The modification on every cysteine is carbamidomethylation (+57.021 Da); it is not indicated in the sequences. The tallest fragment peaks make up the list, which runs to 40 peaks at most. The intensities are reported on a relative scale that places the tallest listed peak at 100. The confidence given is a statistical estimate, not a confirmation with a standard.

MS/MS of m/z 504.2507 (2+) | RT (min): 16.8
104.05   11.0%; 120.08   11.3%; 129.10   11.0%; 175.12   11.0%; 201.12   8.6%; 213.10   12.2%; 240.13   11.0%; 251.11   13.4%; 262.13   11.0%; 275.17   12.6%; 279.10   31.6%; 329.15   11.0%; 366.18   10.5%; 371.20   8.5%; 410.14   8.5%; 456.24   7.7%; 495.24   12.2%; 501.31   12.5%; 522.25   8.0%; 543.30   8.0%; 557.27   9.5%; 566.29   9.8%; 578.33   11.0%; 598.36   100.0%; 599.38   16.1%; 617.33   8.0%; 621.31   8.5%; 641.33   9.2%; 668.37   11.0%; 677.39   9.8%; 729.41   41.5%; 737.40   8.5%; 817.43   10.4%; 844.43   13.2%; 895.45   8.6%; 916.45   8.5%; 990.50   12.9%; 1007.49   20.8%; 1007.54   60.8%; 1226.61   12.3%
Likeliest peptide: YDMPIVNR
Chance of being right: 99%
Mods: none
Molecular formula: C44H70N12O13S
Calculated monoisotopic mass: 1006.4906 Da
Intensity explained: 42%
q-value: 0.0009
Peak labels: imm(M) at 104.05, y1 at 175.12, b2 at 279.10, b3 at 410.14, prec-H2O 2+ at 495.24, y4 at 501.31, y5 at 598.36, y6 at 729.41, y7 at 844.43, prec at 1007.49

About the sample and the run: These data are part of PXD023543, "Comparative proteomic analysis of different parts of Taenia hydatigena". The analysed material came from Taenia hydatigena. Digestion: trypsin. Tandem mass spectra were obtained on TripleTOF 5600.